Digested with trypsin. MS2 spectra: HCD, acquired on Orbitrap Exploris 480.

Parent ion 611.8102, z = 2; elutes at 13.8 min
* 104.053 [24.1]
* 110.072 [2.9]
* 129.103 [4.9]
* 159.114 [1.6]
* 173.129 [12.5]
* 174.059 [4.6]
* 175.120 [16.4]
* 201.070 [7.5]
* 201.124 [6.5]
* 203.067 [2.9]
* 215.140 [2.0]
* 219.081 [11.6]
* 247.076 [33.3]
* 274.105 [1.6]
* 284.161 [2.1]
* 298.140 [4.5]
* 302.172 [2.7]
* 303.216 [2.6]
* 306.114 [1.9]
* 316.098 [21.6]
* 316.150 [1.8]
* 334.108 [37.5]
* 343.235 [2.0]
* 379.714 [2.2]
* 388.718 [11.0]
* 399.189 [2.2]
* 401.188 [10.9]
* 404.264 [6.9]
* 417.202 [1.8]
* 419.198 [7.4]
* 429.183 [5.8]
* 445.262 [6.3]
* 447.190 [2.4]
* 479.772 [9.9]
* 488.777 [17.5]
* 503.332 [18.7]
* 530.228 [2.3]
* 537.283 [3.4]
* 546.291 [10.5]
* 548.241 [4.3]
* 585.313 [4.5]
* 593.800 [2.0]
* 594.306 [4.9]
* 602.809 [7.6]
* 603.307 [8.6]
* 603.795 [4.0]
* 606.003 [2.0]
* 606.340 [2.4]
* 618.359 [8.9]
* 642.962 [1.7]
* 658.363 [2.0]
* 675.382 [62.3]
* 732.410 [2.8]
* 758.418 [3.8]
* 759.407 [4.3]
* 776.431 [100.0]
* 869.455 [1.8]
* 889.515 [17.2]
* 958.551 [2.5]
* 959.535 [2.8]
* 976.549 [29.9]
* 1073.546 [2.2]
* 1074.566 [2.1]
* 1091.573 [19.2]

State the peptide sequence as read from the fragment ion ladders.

Since the precursor at m/z 611.8102 has charge 2+, its neutral mass is 1221.606 Da.

Reading from the C-terminal end, the y series starts at water plus a proton (19.018):
y1 175.120: +156.102 = R
y2 303.216: +128.096 = K
y3 404.264: +101.048 = T
y4 503.332: +99.068 = V
y5 618.359: +115.027 = D
y6 675.382: +57.023 = G
y7 776.431: +101.049 = T
y8 889.515: +113.084 = L/I
y9 976.549: +87.034 = S
y10 1091.573: +115.024 = D
Between the last y ion and the whole peptide (MH+): 131.04 = M

The b-ion series, read from the N-terminus, with a start of 1.007 (one proton):
b2 247.076: +246.069 = possibly D + M (order not shown)
b3 334.108: +87.032 = S
b4 447.190: +113.082 = L/I
b5 548.241: +101.051 = T

Record: peptide MDSLTGDVTKR, matched; mass 1221.602 Da, calculated. Telling L from I takes more than these masses.

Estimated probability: 0.99
Annotation: [(175.12, "y1 +R"), (303.22, "y2 +K"), (404.26, "y3 +T"), (503.33, "y4 +V"), (618.36, "y5 +D"), (675.38, "y6 +G"), (776.43, "y7 +T"), (388.72, "y7++"), (889.52, "y8 +L"), (445.26, "y8++"), (976.55, "y9 +S"), (488.78, "y9++"), (1091.57, "y10 +D"), (546.29, "y10++"), (247.08, "b2 +MD"), (334.11, "b3 +S"), (447.19, "b4 +L"), (548.24, "b5 +T"), (758.42, "y7-H2O"), (759.41, "y7-NH3"), (379.71, "y7-H2O++"), (479.77, "y9-H2O++"), (537.28, "y10-H2O++"), (316.10, "b3-H2O"), (429.18, "b4-H2O"), (530.23, "b5-H2O"), (219.08, "a2"), (306.11, "a3"), (419.20, "a4"), (602.81, "prec-H2O++"), (173.13, "SL-CO internal"), (201.12, "SL internal"), (203.07, "DS internal"), (215.14, "LT internal"), (274.11, "TGD internal"), (284.16, "SLT-H2O internal"), (298.14, "DSL-H2O internal"), (302.17, "SLT internal"), (316.15, "DSL internal"), (417.20, "DSLT internal"), (104.05, "imm(M)"), (603.31, "prec-H2O++ 13C")]